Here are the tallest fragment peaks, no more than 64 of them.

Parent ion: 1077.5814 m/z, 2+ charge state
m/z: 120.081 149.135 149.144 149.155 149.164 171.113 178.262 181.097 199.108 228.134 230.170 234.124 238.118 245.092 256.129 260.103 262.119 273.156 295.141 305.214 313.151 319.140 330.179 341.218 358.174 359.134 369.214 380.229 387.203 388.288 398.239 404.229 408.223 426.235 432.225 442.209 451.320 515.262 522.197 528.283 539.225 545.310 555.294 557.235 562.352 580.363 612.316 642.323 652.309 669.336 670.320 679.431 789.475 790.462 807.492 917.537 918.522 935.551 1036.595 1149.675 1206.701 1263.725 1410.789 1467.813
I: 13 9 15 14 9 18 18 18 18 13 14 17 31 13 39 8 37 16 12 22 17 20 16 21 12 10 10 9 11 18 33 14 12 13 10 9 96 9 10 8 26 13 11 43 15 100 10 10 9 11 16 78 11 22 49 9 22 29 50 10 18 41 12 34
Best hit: NFGPTGIGFGGLTQQVEK(+304.21) - 99%
Molecular formula: C91[13C]7H153N23[15N]2O29
Calculated mass: 2153.1442 Da
Precursor error: +1.9 ppm
Cleavages seen: 13 of 17
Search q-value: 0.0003
From protein: Cysteine and glycine-rich protein 3 (Csrp3, P50462)
Species: Mus musculus
Residues the ladder does not order: N1-F2, P4-I7
Identified fragments: y1 +K(+304.21) 451.32; y2 +E 580.36; y3 +V 679.43; y4 +Q 807.49; y5 +Q 935.55; y6 +T 1036.60; y7 +L 1149.68; y8 +G 1206.70; y9 +G 1263.73; y10 +F 1410.79; y11 +G 1467.81; y15++ 918.52; b2 +NF 262.12; b3 +G 319.14; y2-H2O 562.35; y4-H2O 789.48; y4-NH3 790.46; y5-H2O 917.54; b2-NH3 245.09; b6-NH3 557.24; b7-H2O 669.34; b7-NH3 670.32; a2 234.12; int GI 171.11; int PT-H2O 181.10; int PT 199.11; int QV 228.13; int GPT-H2O 238.12; int GPT 256.13; int GPTG 313.15; int TQQ 358.17; int PTGI 369.21; int PTGIG 426.24; Imm-F 120.08; intact tag 305.21

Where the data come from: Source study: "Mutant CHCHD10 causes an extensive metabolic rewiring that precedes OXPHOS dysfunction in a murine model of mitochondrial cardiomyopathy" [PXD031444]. Sample origin: Mus musculus. Sample conditions: material: heart. The proteins were cleaved with trypsin. Spectra from Orbitrap Fusion Lumos, fragmentation method HCD.